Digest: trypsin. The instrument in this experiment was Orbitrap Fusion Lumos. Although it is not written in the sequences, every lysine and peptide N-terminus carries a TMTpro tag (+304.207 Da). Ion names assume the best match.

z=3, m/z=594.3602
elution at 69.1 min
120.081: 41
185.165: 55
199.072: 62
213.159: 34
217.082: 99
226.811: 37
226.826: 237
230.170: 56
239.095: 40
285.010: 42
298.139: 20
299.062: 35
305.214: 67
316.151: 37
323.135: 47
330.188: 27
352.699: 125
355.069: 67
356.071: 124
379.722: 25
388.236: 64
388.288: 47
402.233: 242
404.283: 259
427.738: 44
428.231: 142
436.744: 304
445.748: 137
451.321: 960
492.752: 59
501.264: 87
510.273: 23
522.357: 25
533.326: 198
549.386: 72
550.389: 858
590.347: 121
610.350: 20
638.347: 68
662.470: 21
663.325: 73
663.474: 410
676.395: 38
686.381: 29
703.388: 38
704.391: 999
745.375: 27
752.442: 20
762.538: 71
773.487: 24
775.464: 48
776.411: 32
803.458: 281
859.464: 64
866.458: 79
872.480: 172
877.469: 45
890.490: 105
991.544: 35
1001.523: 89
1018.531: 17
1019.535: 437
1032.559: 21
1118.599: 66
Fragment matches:
185.165	internal-VL-CO
199.072	internal-SE-H2O
213.159	internal-VL
217.082	internal-SE
298.139	internal-VSE-H2O
305.214	tag ion
316.151	internal-VSE
404.283	b_1
451.321	y_1
533.326	b_2
550.389	y_2
590.347	b_3
663.474	y_3
676.395	a_4
686.381	b_4-H2O
704.391	b_4
762.538	y_4
775.464	a_5
803.458	b_5
872.480	b_6-H2O
890.490	b_6
991.544	a_7
1001.523	b_7-H2O
1019.535	b_7
1118.599	b_8
Putative peptide: VEGNVSEVLVK
Confidence: very high
Modified residues: only the fixed ones | Elemental formula: C67[13C]14H139N15[15N]4O24 | Precursor error: -0.2 ppm | Intensity explained: 67% | Backbone bonds with an ion: 10 of 10 | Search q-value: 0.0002 | Precursor neutral mass: 1780.059 Da | Order not fixed by the main ion series: none